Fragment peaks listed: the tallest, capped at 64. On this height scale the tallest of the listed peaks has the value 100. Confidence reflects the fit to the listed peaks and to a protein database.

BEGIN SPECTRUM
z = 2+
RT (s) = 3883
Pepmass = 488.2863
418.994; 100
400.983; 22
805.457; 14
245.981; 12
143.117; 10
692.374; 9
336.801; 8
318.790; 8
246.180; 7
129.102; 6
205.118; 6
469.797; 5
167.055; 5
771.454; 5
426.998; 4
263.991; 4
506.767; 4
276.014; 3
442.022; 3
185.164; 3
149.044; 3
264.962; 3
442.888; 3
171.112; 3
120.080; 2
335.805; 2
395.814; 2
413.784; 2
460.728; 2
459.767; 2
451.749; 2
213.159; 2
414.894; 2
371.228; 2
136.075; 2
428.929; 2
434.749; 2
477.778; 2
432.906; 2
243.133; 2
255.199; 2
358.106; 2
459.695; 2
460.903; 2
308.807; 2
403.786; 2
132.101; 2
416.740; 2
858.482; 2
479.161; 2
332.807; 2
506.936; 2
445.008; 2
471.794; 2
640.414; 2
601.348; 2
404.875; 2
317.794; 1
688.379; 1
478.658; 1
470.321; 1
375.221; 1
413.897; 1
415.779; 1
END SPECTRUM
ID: GIISRLMSV (firm, 99%)
Theoretical neutral mass: 974.5583 Da; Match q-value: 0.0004; Observed mass: 974.558 Da
Peaks accounted for: 143.117 a2, 171.112 b2, 205.118 y2, 371.228 b4, 640.414 b6, 692.374 y6, 771.454 b7, 805.457 y7, 858.482 b8

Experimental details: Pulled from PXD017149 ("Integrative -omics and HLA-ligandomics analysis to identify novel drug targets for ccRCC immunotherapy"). In terms of species, the sample is from Homo sapiens. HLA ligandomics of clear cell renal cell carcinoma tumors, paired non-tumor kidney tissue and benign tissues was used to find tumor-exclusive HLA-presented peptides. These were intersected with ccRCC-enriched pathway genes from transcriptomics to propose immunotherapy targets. Sample conditions: material: tumor tissue; clinical group: clear cell renal cell carcinoma; extract: HLA class I peptides (W6/32 immunoprecipitation). No protease was used to prepare these peptides. Spectra were recorded on LTQ Orbitrap using HCD fragmentation.